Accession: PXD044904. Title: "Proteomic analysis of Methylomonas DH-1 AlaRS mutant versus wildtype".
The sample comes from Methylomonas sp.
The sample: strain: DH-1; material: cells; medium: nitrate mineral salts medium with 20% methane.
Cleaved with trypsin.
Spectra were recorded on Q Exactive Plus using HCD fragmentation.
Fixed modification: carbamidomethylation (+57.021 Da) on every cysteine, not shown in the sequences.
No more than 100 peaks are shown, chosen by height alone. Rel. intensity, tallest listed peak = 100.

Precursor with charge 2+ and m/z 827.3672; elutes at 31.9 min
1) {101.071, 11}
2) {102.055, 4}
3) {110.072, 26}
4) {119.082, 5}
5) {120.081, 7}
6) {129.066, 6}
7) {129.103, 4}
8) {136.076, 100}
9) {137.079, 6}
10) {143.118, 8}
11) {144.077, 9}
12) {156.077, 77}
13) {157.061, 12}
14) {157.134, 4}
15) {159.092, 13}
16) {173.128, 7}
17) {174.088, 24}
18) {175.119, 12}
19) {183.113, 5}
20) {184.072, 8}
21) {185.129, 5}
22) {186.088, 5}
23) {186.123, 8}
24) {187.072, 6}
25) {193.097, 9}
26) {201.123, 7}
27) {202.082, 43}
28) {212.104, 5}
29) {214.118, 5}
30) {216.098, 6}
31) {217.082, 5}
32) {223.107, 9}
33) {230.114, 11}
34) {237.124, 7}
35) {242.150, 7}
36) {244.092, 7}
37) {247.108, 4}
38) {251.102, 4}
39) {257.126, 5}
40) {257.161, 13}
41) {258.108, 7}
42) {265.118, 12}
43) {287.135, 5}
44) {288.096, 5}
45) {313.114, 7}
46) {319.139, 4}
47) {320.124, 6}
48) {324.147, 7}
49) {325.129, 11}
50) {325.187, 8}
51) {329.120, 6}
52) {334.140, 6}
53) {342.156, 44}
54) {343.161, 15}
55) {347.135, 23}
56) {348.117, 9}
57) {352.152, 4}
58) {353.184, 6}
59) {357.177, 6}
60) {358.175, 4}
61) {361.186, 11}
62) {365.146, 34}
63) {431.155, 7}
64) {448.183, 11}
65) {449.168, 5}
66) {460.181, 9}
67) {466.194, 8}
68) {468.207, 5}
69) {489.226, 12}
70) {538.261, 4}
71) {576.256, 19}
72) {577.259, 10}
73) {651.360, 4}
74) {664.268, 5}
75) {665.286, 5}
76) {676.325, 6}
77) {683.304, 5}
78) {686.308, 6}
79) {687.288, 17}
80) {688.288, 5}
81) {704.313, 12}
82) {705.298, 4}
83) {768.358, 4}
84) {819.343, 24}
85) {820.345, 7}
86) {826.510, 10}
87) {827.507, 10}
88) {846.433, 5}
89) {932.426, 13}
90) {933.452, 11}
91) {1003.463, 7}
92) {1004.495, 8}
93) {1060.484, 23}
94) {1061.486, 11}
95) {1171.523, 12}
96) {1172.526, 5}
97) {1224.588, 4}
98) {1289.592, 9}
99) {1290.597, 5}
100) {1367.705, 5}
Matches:
1) NSYTQGAIDQSFWH - 99%
Modified residues: none
Theoretical neutral mass: 1652.7219 Da
Bonds covered: 12 of 13
Residues whose order the peaks leave open: N1-S2
Annotated peaks:
* 156.077 = y1
* 342.156 = y2
* 489.226 = y3
* 576.256 = y4
* 704.313 = y5
* 819.343 = y6
* 932.426 = y7
* 1003.463 = y8
* 1060.484 = y9
* 1289.592 = y11
* 202.082 = b2
* 365.146 = b3
* 466.194 = b4
* 324.147 = y2-H2O
* 686.308 = y5-H2O
* 687.288 = y5-NH3
* 1171.523 = y10-NH3
* 184.072 = b2-H2O
* 347.135 = b3-H2O
* 348.117 = b3-NH3
* 448.183 = b4-H2O
* 449.168 = b4-NH3
* 174.088 = a2
* 129.066 = GA internal
* 157.134 = AI-CO internal
* 185.129 = AI internal
* 186.088 = QG internal
* 212.104 = TQ-H2O internal
* 216.098 = QS internal
* 223.107 = SY-CO internal
* 230.114 = TQ internal
* 237.124 = YT-CO internal
* 242.150 = GAI internal
* 244.092 = DQ internal
* 247.108 = YT-H2O internal
* 251.102 = SY internal
* 257.126 = QGA internal
* 265.118 = YT internal
* 287.135 = TQG internal
* 334.140 = SYT-H2O internal
* 352.152 = SYT internal
* 357.177 = IDQ internal
* 358.175 = TQGA internal
* 101.071 = imm. Q
* 110.072 = imm. H
* 120.081 = imm. F
* 136.076 = imm. Y
* 159.092 = imm. W
* 137.079 = imm. Y 13C
* 343.161 = y2 13C
* 577.259 = y4 13C
* 688.288 = y5-NH3 13C
* 820.345 = y6 13C
* 1061.486 = y9 13C
* 1172.526 = y10-NH3 13C
* 1290.597 = y11 13C